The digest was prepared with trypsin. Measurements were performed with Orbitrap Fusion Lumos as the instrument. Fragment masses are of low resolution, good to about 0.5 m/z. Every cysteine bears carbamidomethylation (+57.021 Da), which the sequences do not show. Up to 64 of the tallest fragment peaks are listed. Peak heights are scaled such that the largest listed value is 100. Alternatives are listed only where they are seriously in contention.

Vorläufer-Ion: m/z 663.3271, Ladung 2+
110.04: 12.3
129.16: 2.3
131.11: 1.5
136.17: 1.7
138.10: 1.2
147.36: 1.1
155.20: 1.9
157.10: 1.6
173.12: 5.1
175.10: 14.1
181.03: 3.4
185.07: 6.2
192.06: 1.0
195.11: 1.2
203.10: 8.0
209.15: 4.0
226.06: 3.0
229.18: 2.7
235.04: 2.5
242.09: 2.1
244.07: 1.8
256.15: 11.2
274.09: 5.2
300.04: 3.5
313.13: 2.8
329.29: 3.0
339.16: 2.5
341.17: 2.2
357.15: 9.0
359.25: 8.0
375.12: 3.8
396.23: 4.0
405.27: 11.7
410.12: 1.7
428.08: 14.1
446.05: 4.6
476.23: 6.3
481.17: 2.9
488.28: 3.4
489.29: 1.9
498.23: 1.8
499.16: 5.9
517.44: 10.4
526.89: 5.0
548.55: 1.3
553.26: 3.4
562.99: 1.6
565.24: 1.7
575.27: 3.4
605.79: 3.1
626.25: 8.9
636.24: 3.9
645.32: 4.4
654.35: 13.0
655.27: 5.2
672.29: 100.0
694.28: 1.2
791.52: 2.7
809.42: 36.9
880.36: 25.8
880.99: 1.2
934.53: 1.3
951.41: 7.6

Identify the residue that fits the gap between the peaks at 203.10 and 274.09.
It works out to 70.99, which fits alanine (A) (residue mass 71.04).

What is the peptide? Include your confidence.
DSATAAHPSEIAR
Match confidence: 99%

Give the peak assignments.
110.04 -> imm. H, 175.10 -> y1 or a2, 185.07 -> b2-H2O, 203.10 -> b2, 229.18 -> y2-NH3, 256.15 -> b3-H2O, 274.09 -> b3, 341.17 -> y3-H2O, 357.15 -> b4-H2O, 359.25 -> y3, 375.12 -> b4, 405.27 -> y7(2+), 428.08 -> b5-H2O, 446.05 -> b5, 476.23 -> y9(2+), 488.28 -> y4, 499.16 -> b6-H2O, 517.44 -> b6, 526.89 -> y10(2+), 575.27 -> y5, 605.79 -> y12(2+), 626.25 -> a7, 636.24 -> b7-H2O, 672.29 -> y6, 791.52 -> y7-H2O, 809.42 -> y7, 880.36 -> y8, 951.41 -> y9

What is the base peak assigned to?
That peak, m/z 672.29, is y6: the last 6 residues (PSEIAR), charge 1+.